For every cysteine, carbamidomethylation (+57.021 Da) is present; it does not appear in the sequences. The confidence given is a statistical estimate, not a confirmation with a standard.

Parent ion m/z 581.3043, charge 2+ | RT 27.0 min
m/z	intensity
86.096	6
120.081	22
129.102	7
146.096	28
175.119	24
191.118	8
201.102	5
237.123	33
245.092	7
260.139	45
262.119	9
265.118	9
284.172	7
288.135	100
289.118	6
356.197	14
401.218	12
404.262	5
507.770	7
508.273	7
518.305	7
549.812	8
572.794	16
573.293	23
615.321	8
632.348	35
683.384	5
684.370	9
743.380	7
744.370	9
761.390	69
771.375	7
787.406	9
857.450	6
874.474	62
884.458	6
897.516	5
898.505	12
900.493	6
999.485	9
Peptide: (+26)-FNIENNTKR (likely)
Fragment assignments:
  175.12 y1 +R
  404.26 y3 +TK
  518.31 y4 +N
  632.35 y5 +N
  761.39 y6 +E
  874.47 y7 +I
  288.14 b2 +(+26)-FN
  401.22 b3 +I
  615.32 y5-NH3
  743.38 y6-H2O
  744.37 y6-NH3
  857.45 y7-NH3
  146.10 a1
  260.14 a2
  572.79 parent-NH3 2+
  86.10 immonium L/I
  120.08 immonium F

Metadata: Source organism: Prevotella intermedia ATCC 25611 = DSM 20706. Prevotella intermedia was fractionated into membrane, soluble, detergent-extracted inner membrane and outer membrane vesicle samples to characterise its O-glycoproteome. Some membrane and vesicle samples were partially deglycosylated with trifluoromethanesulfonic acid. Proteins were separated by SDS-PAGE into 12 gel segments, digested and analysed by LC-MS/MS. Conditions of this sample: strain: ATCC 25611. For digestion, trypsin was used. The instrument used was Orbitrap Fusion Lumos.